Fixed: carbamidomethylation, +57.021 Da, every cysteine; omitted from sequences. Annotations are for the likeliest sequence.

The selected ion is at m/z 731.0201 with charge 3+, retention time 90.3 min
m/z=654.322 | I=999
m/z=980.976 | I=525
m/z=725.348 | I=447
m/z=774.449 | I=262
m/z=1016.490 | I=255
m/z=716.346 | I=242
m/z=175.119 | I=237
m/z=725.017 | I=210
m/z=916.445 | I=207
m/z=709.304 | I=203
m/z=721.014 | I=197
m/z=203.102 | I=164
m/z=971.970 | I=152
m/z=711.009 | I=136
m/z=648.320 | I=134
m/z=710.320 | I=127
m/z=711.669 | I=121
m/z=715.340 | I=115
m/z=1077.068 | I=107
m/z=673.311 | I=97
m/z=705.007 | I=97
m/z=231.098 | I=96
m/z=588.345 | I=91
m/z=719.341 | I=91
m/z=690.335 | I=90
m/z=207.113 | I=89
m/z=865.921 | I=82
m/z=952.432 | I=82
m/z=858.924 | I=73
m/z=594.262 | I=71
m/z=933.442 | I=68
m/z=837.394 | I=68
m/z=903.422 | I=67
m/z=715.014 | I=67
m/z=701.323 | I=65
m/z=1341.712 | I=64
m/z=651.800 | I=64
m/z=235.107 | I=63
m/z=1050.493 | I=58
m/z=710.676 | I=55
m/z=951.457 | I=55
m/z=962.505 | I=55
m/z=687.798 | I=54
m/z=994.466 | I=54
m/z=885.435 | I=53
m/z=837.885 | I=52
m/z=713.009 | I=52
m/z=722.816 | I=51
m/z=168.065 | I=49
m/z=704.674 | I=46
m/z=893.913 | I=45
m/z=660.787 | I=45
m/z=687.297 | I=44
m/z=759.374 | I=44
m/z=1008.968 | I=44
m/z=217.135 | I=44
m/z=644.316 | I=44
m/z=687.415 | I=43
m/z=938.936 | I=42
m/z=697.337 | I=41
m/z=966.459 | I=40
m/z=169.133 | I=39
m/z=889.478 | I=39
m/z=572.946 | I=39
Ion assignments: -
Proposed peptides: not identified
Neutral mass: 2190.038 Da

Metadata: The sample was obtained from Bacillus atrophaeus ATCC 9372. The enzyme used for digestion was trypsin. MS/MS acquired on Q Exactive HF.